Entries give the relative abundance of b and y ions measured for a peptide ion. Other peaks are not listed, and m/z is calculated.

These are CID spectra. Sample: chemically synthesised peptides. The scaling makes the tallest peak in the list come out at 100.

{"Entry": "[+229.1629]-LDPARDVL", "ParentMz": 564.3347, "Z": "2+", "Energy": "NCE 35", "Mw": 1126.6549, "peakList": [[343.254, 5, "b1"], [391.740, 3, "b5++"], [449.253, 19, "b6++"], [458.281, 100, "b2"], [498.787, 8, "b7++"], [626.371, 2, "b4"], [670.388, 96, "y6"], [785.415, 2, "y7"]]}

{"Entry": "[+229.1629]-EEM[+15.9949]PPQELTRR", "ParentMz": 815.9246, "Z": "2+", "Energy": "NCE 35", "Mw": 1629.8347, "peakList": [[488.255, 100, "b2"], [636.822, 50, "y10++"], [996.559, 50, "y8"], [1456.730, 100, "b10"]]}

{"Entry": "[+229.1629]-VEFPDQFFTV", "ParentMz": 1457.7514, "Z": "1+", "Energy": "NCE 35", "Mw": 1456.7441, "peakList": [[458.281, 18, "b2"], [605.350, 37, "b3"], [702.402, 3, "b4"], [817.429, 100, "b5"], [853.409, 11, "y7"], [945.488, 37, "b6"], [1000.477, 12, "y8"], [1092.556, 52, "b7"], [1129.520, 3, "y9"], [1239.625, 57, "b8"], [1340.672, 31, "b9"]]}

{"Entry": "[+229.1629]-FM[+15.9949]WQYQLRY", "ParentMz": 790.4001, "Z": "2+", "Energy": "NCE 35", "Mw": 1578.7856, "peakList": [[338.182, 8, "y2"], [377.239, 46, "b1"], [451.266, 10, "y3"], [524.274, 17, "b2"], [579.325, 12, "y4"], [699.863, 100, "b8++"], [710.353, 81, "b3"], [742.388, 19, "y5"], [838.412, 33, "b4"], [870.447, 19, "y6"], [1001.475, 17, "b5"], [1056.526, 29, "y7"], [1129.534, 23, "b6"], [1203.562, 17, "y8"], [1242.618, 12, "b7"]]}

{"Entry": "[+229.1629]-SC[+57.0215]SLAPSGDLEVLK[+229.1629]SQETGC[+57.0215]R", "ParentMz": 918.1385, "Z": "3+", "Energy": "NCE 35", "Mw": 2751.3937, "peakList": [[317.202, 2, "b1"], [375.664, 2, "y6++"], [392.171, 2, "y3"], [477.233, 9, "b2"], [493.219, 16, "y4"], [564.265, 12, "b3"], [597.809, 6, "y8++"], [622.261, 4, "y5"], [654.351, 12, "y9++"], [677.349, 25, "b4"], [703.885, 29, "y10++"], [748.386, 50, "b5"], [750.320, 16, "y6"], [768.406, 3, "y11++"], [824.948, 100, "y12++"], [837.352, 21, "y7"], [845.439, 4, "b6"], [882.462, 39, "y13++"], [910.972, 3, "y14++"], [932.471, 2, "b7"], [954.488, 3, "y15++"], [958.532, 26, "b14++"], [989.492, 2, "b8"], [1002.048, 7, "b15++"], [1003.015, 52, "y16++"], [1038.533, 28, "y17++"], [1066.077, 2, "b16++"], [1095.075, 1, "y18++"], [1104.519, 35, "b9"], [1130.598, 6, "b17++"], [1138.591, 9, "y19++"], [1194.610, 6, "y8"], [1209.633, 5, "b19++"], [1217.603, 3, "b10"], [1218.607, 16, "y20++"], [1289.648, 14, "b20++"], [1307.694, 6, "y9"], [1346.646, 7, "b11"], [1406.762, 3, "y10"], [1445.714, 2, "b12"], [1558.798, 2, "b13"]]}

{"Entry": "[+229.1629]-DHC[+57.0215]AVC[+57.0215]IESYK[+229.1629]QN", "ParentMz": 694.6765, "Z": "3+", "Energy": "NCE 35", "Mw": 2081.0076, "peakList": [[261.119, 3, "y2"], [321.647, 4, "b3++"], [345.197, 3, "b1"], [357.166, 12, "b4++"], [406.700, 16, "b5++"], [434.740, 2, "y5++"], [482.256, 5, "b2"], [486.715, 31, "b6++"], [499.261, 2, "y6++"], [543.257, 24, "b7++"], [555.803, 1, "y7++"], [607.778, 53, "b8++"], [618.377, 26, "y3"], [635.819, 3, "y8++"], [642.287, 27, "b3"], [651.294, 100, "b9++"], [713.324, 5, "b4"], [732.826, 6, "b10++"], [781.441, 16, "y4"], [800.887, 1, "y11++"], [812.392, 18, "b5"], [868.473, 29, "y5"], [869.416, 12, "y12++"], [911.455, 71, "b11++"], [972.423, 3, "b6"], [975.484, 2, "b12++"], [997.515, 18, "y6"], [1085.507, 3, "b7"], [1110.599, 5, "y7"], [1214.550, 3, "b8"], [1270.630, 4, "y8"]]}